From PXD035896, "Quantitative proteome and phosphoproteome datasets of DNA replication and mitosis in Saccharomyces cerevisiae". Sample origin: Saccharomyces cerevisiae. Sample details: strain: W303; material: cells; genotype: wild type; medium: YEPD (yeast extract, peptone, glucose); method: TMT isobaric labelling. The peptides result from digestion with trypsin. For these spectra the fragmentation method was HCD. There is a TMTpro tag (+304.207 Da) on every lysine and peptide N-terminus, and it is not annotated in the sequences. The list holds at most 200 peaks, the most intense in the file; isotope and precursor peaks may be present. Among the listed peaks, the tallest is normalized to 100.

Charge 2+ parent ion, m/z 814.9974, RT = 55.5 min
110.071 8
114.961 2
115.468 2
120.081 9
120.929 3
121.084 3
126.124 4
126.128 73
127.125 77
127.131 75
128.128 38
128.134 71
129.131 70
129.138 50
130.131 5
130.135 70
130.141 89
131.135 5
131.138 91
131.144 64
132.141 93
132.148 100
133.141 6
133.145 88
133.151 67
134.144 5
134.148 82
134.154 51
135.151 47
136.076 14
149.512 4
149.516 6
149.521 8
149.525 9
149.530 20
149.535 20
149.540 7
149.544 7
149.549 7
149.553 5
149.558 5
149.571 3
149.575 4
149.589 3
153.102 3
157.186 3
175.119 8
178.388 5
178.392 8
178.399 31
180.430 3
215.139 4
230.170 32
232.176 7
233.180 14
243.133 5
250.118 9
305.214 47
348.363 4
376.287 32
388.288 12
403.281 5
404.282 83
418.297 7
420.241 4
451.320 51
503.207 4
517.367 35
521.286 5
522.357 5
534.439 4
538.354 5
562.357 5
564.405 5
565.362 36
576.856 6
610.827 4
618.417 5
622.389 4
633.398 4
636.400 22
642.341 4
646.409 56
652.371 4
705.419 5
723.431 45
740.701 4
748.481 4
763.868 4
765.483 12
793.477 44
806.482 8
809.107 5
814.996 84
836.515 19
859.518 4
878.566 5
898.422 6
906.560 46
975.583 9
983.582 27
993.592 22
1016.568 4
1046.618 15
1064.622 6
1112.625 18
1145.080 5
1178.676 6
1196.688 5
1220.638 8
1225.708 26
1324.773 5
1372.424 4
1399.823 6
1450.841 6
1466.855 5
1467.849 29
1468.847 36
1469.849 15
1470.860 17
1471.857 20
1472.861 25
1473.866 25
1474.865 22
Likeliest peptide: VIEFLSANK
Est. probability: 0.99
Alternatives: -
Mods: only the fixed ones | Elemental formula: C63[13C]14H127N13[15N]4O20 | Calculated monoisotopic mass: 1627.9794 Da | Precursor mass error: +0.5 ppm | Bonds covered: 8 of 8 | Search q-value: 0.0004 | From protein: Heat shock protein 60, mitochondrial (HSP60, P19882) | Measured neutral mass: 1627.980 Da
Peak assignments: y1+ +K 451.32, y2+ +N 565.36, y3+ +A 636.40, y4+ +S 723.43, y5+ +L 836.52, y6+ +F 983.58, y7+ +E 1112.63, y8+ +I 1225.71, b1+ +V 404.28, b2+ +I 517.37, b3+ +E 646.41, b4+ +F 793.48, b5+ +L 906.56, b6+ +S 993.59, b7+ +A 1064.62, b8+ +N 1178.68, y4-H2O+ 705.42, b6-H2O+ 975.58, b7-H2O+ 1046.62, a1+ 376.29, a3+ 618.42, a4+ 765.48, a5+ 878.57, p-NH3++ 806.48, p++ 815.00, int(IE-CO) 215.14, int(IE) 243.13, imm. F 120.08, whole tag 305.21, reporter 126.12, reporter 126.13, reporter 127.13, reporter 127.13, reporter 128.13, reporter 128.13, reporter 129.13, reporter 129.14, reporter 130.13, reporter 130.14, reporter 130.14, reporter 131.14, reporter 131.14, reporter 131.14, reporter 132.14, reporter 132.15, reporter 133.14, reporter 133.15, reporter 133.15, reporter 134.14, reporter 134.15, reporter 134.15, reporter 135.15